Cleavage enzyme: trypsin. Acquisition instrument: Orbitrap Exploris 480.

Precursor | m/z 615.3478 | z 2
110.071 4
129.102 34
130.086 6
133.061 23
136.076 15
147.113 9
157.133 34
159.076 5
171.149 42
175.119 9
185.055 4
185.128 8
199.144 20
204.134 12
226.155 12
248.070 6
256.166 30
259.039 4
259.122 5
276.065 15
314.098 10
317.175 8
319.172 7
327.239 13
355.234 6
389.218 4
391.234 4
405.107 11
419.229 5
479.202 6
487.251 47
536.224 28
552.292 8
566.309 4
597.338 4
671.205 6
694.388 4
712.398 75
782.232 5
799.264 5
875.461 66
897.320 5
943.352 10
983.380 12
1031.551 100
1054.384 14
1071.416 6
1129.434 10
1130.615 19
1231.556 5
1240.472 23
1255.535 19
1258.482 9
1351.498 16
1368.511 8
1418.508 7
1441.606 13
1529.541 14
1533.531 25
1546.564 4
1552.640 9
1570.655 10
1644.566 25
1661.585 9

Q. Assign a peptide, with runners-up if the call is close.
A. VVGVYPKPNEK (very high, 99%)

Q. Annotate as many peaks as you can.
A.
* 1031.551 = y9
* 712.398 = y6
* 875.461 = y7
* 487.251 = y4
* 171.149 = a2
* 129.102 = y1-H2O
* 256.166 = b3
* 199.144 = b2
* 1130.615 = y10
* 136.076 = imm(Y)
* 327.239 = a4
* 226.155 = int. PK
* 147.113 = y1
* 355.234 = b4
* 130.086 = y1-NH3
* 419.229 = int. VGVY
* 389.218 = int. YPK
* 597.338 = b6-H2O
* 694.388 = y6-H2O

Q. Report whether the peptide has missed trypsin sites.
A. None were missed.

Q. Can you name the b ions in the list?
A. b2, b3 and b4.

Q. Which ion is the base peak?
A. Peak m/z 1031.551 -> y9: the last 9 residues (GVYPKPNEK), charge 1+.